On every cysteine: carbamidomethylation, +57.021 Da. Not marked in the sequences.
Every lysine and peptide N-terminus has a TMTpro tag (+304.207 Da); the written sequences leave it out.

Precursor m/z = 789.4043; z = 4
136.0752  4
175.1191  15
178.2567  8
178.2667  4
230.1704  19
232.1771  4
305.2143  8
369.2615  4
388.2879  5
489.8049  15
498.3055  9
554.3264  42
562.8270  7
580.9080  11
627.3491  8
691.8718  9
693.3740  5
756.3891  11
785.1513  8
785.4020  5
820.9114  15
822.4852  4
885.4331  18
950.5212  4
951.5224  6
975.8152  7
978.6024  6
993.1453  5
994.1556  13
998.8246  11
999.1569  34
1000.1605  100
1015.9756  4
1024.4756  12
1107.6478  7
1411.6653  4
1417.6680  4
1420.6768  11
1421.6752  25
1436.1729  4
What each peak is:
mz,ion
175.1191,y1
978.6024,y6
489.8049,y6²⁺
1107.6478,y7
554.3264,y7²⁺
693.3740,y9²⁺
1015.9756,y14²⁺
369.2615,b1²⁺
498.3055,b3²⁺
562.8270,b4²⁺
627.3491,b5²⁺
691.8718,b6²⁺
756.3891,b7²⁺
820.9114,b8²⁺
885.4331,b9²⁺
1024.4756,b11²⁺
994.1556,b17³⁺
785.1513,p-NH3⁴⁺
136.0752,Imm-Y
305.2143,intact tag
785.4020,p-NH3⁴⁺ M+1
Top candidate: KEEEEEEEEYDEGSNLKR (confidence 0.99)
Modifications: only the fixed ones
Formula: C115[13C]21H215N27[15N]6O51
Monoisotopic mass: 3153.5771 Da
Error: +3.5 ppm
Bond coverage: 11 of 17
Protein's organism: Mus musculus
Neutral mass: 3153.588 Da

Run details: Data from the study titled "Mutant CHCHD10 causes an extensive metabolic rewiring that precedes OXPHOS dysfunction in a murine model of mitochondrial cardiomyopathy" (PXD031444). The sample is from Mus musculus. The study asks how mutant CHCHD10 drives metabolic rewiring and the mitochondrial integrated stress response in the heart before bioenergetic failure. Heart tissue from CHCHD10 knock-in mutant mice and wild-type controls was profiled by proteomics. Enzyme: trypsin. Instrument = Orbitrap Fusion Lumos; fragmentation = HCD.